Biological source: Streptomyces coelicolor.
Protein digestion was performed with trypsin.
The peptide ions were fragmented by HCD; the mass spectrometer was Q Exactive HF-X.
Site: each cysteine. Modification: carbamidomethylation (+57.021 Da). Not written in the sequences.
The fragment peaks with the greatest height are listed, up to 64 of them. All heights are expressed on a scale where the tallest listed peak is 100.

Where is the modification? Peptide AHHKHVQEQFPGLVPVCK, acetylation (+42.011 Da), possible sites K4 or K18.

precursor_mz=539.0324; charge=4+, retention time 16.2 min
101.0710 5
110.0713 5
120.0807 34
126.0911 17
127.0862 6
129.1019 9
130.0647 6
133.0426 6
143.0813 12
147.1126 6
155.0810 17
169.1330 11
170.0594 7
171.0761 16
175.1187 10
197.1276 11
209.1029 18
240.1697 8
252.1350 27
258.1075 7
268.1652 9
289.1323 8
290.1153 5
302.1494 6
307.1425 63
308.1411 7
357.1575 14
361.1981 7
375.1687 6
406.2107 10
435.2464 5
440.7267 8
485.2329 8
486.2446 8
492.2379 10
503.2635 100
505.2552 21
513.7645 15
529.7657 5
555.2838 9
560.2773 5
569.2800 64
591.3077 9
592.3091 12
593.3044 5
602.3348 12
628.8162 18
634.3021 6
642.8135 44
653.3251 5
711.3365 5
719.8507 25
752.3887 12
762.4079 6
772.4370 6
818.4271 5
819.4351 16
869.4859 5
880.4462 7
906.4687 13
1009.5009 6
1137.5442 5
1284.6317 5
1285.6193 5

AHHK[+42.0106]HVQEQFPGLVPVCK, with K4 as the site. A modification at K4 accounts for y2 at 307.1425, y4 at 503.2635 and b9++ at 569.2800, whereas one at K18 does not.

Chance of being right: 0.99
Fragment annotation: y1 +K (147.1126), y2 +C (307.1425), y3 +V (406.2107), y4 +P (503.2635), y4++ (252.1350), y5 +V (602.3348), y7 +GL (772.4370), y8 +P (869.4859), y8++ (435.2464), y14++ (819.4351), b2 +AH (209.1029), b5 +HK[+42.0106]H (653.3251), b6 +V (752.3887), b7 +Q (880.4462), b7++ (440.7267), b8 +E (1009.5009), b8++ (505.2552), b9 +Q (1137.5442), b9++ (569.2800), b10 +F (1284.6317), b10++ (642.8135), b12++ +PG (719.8507), y1-H2O (129.1019), y2-H2O (289.1323), y2-NH3 (290.1153), y4-NH3 (486.2446), y11-NH3++ (628.8162), b9-H2O++ (560.2773), b10-NH3++ (634.3021), b12-NH3++ (711.3365), internal-PG-CO (127.0862), internal-PG (155.0810), internal-VP-CO (169.1330), internal-VP (197.1276), internal-QE (258.1075), internal-PGL (268.1652), internal-FPG (302.1494), internal-PVC (357.1575), internal-VQEQ (485.2329), Q immonium (101.0710), H immonium (110.0713), F immonium (120.0807), K(ac)-NH3 immonium (126.0911), C(cam) immonium (133.0426)